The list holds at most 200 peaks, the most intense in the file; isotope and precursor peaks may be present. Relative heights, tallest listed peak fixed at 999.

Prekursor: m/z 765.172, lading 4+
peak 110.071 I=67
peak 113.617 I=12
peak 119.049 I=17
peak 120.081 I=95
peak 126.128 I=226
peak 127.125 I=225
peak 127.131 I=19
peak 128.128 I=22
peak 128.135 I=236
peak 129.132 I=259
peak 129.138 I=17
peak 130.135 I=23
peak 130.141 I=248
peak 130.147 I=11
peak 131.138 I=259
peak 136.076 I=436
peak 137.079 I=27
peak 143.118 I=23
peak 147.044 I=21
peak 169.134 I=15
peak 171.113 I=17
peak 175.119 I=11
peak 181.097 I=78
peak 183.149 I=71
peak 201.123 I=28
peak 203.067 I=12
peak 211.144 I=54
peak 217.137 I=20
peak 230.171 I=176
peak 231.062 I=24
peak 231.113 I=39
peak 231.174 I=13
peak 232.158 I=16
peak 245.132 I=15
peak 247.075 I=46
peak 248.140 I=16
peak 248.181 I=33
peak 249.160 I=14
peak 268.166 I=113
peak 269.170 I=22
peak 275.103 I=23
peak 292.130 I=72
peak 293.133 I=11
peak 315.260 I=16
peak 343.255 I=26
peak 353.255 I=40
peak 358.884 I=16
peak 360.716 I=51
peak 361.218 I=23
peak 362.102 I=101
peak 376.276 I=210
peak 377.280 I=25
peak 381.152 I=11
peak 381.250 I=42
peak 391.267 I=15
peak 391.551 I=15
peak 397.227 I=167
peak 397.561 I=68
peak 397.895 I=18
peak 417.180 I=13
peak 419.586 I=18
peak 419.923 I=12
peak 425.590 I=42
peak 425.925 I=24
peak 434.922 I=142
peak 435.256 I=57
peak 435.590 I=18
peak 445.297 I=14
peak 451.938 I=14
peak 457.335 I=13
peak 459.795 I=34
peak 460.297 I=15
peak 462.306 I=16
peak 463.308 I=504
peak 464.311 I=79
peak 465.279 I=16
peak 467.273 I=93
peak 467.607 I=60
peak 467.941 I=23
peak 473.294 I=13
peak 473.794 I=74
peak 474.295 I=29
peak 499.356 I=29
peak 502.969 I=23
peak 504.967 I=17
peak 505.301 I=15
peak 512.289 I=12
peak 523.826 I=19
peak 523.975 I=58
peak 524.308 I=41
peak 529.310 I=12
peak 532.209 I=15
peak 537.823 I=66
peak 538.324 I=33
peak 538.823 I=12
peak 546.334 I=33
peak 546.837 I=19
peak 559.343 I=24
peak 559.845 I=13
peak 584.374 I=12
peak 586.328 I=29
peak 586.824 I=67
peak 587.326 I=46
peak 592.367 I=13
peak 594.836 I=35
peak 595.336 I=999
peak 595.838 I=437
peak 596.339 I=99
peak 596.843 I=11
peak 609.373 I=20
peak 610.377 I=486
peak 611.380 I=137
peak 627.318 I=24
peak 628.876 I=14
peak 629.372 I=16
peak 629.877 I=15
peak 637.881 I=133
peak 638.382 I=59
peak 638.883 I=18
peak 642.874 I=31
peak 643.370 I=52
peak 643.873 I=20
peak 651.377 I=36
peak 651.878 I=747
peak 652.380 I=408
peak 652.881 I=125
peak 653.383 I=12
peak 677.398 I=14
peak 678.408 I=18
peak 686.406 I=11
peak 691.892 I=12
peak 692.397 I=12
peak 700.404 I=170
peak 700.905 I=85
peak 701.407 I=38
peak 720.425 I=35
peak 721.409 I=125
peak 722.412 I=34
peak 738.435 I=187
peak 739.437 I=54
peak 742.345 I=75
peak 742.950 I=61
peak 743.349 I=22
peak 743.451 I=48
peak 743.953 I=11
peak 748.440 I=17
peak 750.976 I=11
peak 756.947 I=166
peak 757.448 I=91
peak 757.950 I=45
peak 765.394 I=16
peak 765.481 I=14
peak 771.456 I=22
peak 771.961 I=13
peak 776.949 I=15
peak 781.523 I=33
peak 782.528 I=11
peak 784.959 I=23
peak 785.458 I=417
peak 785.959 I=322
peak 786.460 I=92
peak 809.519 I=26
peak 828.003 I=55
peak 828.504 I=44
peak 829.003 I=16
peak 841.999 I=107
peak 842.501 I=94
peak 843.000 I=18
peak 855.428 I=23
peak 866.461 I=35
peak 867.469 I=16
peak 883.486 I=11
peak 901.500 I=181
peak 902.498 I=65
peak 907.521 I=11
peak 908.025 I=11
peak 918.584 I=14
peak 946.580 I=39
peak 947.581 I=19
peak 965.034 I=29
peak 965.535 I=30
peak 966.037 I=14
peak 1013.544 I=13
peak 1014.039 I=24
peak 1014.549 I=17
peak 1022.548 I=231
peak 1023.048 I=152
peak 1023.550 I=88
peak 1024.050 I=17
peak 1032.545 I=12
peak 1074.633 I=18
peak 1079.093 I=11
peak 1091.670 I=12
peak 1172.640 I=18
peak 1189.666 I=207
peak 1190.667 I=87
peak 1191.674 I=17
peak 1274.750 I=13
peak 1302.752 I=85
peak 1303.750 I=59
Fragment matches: y1 +K[TMT6plex] 376.276 | y2 +S 463.308 | y2^2 232.158 | y3 +F 610.377 | y4 +Q 738.435 | y5 +Y 901.500 | b1 +[TMT6plex]-I 343.255 | b2 +R 499.356 | b6 809.519 | b7 +H 946.580 | b7^2 473.794 | b8 +Q 1074.633 | b8^2 537.823 | b8^3 358.884 | b9 +D 1189.666 | b9^2 595.336 | b9^3 397.227 | b10 +L 1302.752 | b10^2 651.878 | b10^3 434.922 | b11^2 +P 700.404 | b11^3 467.273 | b12^2 +L 756.947 | b12^3 504.967 | b13^2 +G 785.458 | b13^3 523.975 | b14^2 +L 841.999 | b15^2 +M 907.521 | b16^2 +D 965.034 | b17^2 +D 1022.548 | b18^2 +I 1079.093 | y2-H2O 445.297 | y3-H2O 592.367 | y4-H2O 720.425 | y4-NH3 721.409 | y4-H2O^2 360.716 | y5-H2O 883.486 | b7-NH3^2 465.279 | b8-NH3^2 529.310 | b9-NH3 1172.640 | b9-H2O^2 586.328 | b9-NH3^2 586.824 | b10-H2O^2 642.874 | b10-NH3^2 643.370 | b11-NH3^2 691.892 | b12-NH3^2 748.440 | b13-NH3^2 776.949 | b17-H2O^2 1013.544 | b17-NH3^2 1014.039 | a1 315.260 | a6 781.523 | a7 918.584 | a10 1274.750 | int(LG-CO) 143.118 | int(LG) 171.113 | int(LP-CO) 183.149 | int(DD-CO) 203.067 | int(LP) 211.144 | int(LM-CO) 217.137 | int(DD) 231.062 | int(LM) 245.132 | int(MD) 247.075 | int(PLG) 268.166 | int(YQ) 292.130 | int(MDD) 362.102 | int(HQD) 381.152 | int(LPLG) 381.250 | int(GLMD) 417.180 | int(PLGLM) 512.289 | int(PLGLMD) 627.318 | immonium H 110.071 | immonium F 120.081 | immonium Y 136.076 | intact tag 230.171 | reporter 126.128 | reporter 127.125 | reporter 127.131 | reporter 128.128 | reporter 128.135 | reporter 129.132 | reporter 129.138 | reporter 130.135 | reporter 130.141 | reporter 130.147 | reporter 131.138 | immonium Y M+1 137.079 | intact tag M+1 231.174 | int(PLG) M+1 269.170 | int(YQ) M+1 293.133 | y4-H2O^2 M+1 361.218 | y1 M+1 377.280 | b9^3 M+1 397.561 | b9^3 M+2 397.895 | b10^3 M+1 435.256 | b10^3 M+2 435.590 | y2 M+1 464.311 | b11^3 M+1 467.607 | b11^3 M+2 467.941 | b7^2 M+1 474.295 | b12^3 M+1 505.301 | b13^3 M+1 524.308 | b8^2 M+1 538.324 | b8^2 M+2 538.823 | b9-NH3^2 M+1 587.326 | b9^2 M+1 595.838 | b9^2 M+2 596.339 | b9^2 M+3 596.843 | y3 M+1 611.380 | b10-NH3^2 M+1 643.873 | b10^2 M+1 652.380 | b10^2 M+2 652.881 | b10^2 M+3 653.383 | b11-NH3^2 M+1 692.397 | b11^2 M+1 700.905 | b11^2 M+2 701.407 | y4-NH3 M+1 722.412 | y4 M+1 739.437 | b12^2 M+1 757.448 | b12^2 M+2 757.950 | a6 M+1 782.528 | b13^2 M+1 785.959 | b13^2 M+2 786.460 | b14^2 M+1 842.501 | b14^2 M+2 843.000 | y5 M+1 902.498 | b15^2 M+1 908.025 | b7 M+1 947.581 | b16^2 M+1 965.535 | b16^2 M+2 966.037 | b17-NH3^2 M+1 1014.549 | b17^2 M+1 1023.048 | b17^2 M+2 1023.550 | b17^2 M+3 1024.050 | b9 M+1 1190.667 | b9 M+2 1191.674 | b10 M+1 1303.750
Candidate: [TMT6plex]-IRPGGVHQDLPLGLMDDIYQFSK[TMT6plex]
Assignment confidence: 99%
Close rivals: nothing close
Modified residues: a TMT 6/10/11-plex tag on the N-terminus and a TMT 6/10/11-plex tag on K23
Explained intensity: 88%
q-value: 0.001
Protein: NADH dehydrogenase [ubiquinone] iron-sulfur protein 2, mitochondrial (NDUFS2, O75306)
Position in protein: 227-249

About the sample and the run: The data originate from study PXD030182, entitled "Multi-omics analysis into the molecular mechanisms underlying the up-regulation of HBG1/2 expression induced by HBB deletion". Source organism: Homo sapiens. Recorded for this sample: strain: HUDEP2; material: cells; mixed conditions: wild type and HBB knockout. The digestion used trypsin. Peptides were fragmented with HCD and the spectra were recorded on LTQ Orbitrap.